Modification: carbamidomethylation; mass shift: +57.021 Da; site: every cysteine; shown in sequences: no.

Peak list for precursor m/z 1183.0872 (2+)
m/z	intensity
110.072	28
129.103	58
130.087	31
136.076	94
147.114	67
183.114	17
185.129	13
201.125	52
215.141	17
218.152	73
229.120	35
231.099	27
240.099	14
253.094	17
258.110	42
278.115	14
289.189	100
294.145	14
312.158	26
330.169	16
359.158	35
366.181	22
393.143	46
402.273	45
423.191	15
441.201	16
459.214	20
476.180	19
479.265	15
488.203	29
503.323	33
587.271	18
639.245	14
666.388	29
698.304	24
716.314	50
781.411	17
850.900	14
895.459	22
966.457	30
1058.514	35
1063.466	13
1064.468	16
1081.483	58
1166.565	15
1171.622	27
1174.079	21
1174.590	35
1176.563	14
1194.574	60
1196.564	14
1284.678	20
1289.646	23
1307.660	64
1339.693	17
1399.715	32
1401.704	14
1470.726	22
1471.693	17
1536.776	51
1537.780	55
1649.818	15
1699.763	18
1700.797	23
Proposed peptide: EVTEQEIHDIIYNDYTIAAK
How sure: 99%
Modified residues: none
Elemental formula: C105H161N25O37
Theoretical neutral mass: 2364.1485 Da
Mass error: +4.8 ppm
Bond coverage: 18 of 19
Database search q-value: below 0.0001
Neutral mass: 2364.160 Da
What each peak is: 147.114 y1, 218.152 y2, 289.189 y3, 402.273 y4, 503.323 y5, 666.388 y6, 781.411 y7, 895.459 y8, 1058.514 y9, 1171.622 y10, 1284.678 y11, 1399.715 y12, 1536.776 y13, 229.120 b2, 330.169 b3, 459.214 b4, 587.271 b5, 716.314 b6, 966.457 b8, 1081.483 b9, 1194.574 b10, 1307.660 b11, 1470.726 b12, 129.103 y1-H2O, 130.087 y1-NH3, 312.158 b3-H2O, 441.201 b4-H2O, 698.304 b6-H2O, 1063.466 b9-H2O, 1064.468 b9-NH3, 1176.563 b10-H2O, 1289.646 b11-H2O, 201.125 a2, 1174.079 precursor-H2O 2+, 1174.590 precursor-NH3 2+, 185.129 int IA, 215.141 int TI, 231.099 int TE, 240.099 int EQ-H2O, 253.094 int HD, 258.110 int EQ, 278.115 int YN, 359.158 int TEQ, 366.181 int IHD, 393.143 int YND, 479.265 int IHDI, 488.203 int TEQE, 110.072 H immonium, 136.076 Y immonium, 1537.780 y13 isotope

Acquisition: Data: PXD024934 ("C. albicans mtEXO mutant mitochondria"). The sample comes from Candida albicans. The digestion used trypsin. The fragmentation method was HCD, and the measurements were made on LTQ Orbitrap Elite.